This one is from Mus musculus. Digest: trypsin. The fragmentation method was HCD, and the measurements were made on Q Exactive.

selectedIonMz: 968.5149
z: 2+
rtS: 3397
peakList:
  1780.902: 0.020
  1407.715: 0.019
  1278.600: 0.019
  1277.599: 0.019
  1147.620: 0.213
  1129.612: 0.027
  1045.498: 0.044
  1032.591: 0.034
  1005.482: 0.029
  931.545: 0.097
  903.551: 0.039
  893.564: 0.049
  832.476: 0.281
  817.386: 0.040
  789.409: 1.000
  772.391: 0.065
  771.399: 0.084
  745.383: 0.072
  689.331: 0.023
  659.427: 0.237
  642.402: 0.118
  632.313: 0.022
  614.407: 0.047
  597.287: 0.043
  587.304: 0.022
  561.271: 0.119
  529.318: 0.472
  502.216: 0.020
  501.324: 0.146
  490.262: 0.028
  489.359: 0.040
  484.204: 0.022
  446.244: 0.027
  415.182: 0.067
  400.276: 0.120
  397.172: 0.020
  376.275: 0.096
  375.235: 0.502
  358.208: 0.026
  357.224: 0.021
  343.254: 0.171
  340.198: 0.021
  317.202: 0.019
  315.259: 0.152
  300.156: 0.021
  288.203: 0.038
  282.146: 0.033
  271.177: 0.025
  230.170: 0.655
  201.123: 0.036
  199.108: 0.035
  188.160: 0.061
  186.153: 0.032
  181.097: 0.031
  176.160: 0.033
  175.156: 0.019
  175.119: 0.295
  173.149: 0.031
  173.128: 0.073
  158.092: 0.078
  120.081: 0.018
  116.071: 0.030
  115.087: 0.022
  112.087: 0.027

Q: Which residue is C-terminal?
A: The residue is arginine (R).

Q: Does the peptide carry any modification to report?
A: Yes; a TMT 6/10/11-plex tag on the N-terminus and oxidation to kynurenine on W5.

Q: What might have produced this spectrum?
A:
  [+229.1629]-LGELW[+3.9949]VTDPTTDSLR 0.90

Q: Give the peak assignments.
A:
immonium R-NH3	112.087
y1-NH3+	158.092
VT-CO internal	173.128
y1+	175.119
PT-H2O internal	181.097
PT internal	199.108
VT internal	201.123
intact tag	230.170
y2-NH3+	271.177
GEL-H2O internal	282.146
y2+	288.203
GEL internal	300.156
a1+	315.259
b1+	343.254
y3-H2O+	357.224
y3-NH3+	358.208
y3+	375.235
b2+	400.276
TDPT internal	415.182
y4+	490.262
a3+	501.324
PTTDS internal	502.216
b3+	529.318
a4+	614.407
b4+	642.402
y7-H2O+	771.399
y7+	789.409
b5+	832.476
a6+	903.551
b6+	931.545
y9+	1005.482
b7+	1032.591
b8-H2O+	1129.612
b8+	1147.620
y11-NH3+	1277.599
y11-NH3+ 13C	1278.600
y12+	1407.715

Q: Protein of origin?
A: Tenascin XB (Tnxb, A0A5F8MPH8), residues 2000 to 2014 (shared; other genes: 1).

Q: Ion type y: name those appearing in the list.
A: y1, y2, y3, y4, y7, y9 and y12.

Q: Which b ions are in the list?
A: b1, b2, b3, b4, b5, b6, b7 and b8.

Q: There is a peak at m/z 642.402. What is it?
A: Identity of m/z 642.402: b4+ - the first 4 residues (LGEL), charge 1+.